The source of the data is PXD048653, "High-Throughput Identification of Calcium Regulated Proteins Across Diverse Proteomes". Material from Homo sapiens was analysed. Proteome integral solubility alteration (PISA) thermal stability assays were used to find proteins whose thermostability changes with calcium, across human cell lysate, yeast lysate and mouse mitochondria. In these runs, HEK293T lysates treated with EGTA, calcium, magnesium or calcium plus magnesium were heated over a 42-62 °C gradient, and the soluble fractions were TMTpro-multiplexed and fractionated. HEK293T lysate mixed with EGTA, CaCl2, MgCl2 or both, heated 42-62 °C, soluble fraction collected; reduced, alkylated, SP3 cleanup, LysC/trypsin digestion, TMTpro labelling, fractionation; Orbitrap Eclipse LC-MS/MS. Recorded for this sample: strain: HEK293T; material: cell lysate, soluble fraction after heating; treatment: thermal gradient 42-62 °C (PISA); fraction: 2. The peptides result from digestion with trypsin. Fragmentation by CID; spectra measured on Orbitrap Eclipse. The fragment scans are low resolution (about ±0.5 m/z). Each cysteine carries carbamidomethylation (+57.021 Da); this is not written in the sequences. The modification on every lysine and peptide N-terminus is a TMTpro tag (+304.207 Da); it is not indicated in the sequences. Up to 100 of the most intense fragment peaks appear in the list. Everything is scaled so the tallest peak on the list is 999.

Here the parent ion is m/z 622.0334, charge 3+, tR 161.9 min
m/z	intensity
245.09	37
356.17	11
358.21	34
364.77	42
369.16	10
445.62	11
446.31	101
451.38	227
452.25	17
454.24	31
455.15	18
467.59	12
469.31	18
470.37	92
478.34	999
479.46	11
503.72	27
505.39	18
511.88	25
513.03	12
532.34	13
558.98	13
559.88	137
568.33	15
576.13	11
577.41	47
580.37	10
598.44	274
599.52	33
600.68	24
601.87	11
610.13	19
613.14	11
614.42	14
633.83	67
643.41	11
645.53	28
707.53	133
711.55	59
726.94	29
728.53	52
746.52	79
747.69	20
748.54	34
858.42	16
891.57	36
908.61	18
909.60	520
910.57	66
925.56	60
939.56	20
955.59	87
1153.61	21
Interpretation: LNITYPM(ox)LFK
Reliability: confident
Monoisotopic mass: 1863.0825 Da
Error: -2.2 ppm
Matched intensity: 80%
Source protein: Ubiquitin recognition factor in ER-associated degradation protein 1 (UFD1, Q92890)
Protein positions: 59-68
Precursor neutral mass: 1863.078 Da
Peak assignments: 451.38 is y1, 598.44 is y2, 711.55 is y3, 955.59 is y5, 478.34 is y5 2+, 559.88 is y6 2+, 645.53 is b3, 746.52 is b4, 909.60 is b5, 1153.61 is b7, 577.41 is b7 2+, 633.83 is b8 2+, 707.53 is b9 2+, 728.53 is b4-H2O, 891.57 is b5-H2O, 446.31 is b5-H2O 2+, 452.25 is y1 13C, 599.52 is y2 13C, 747.69 is b4 13C, 910.57 is b5 13C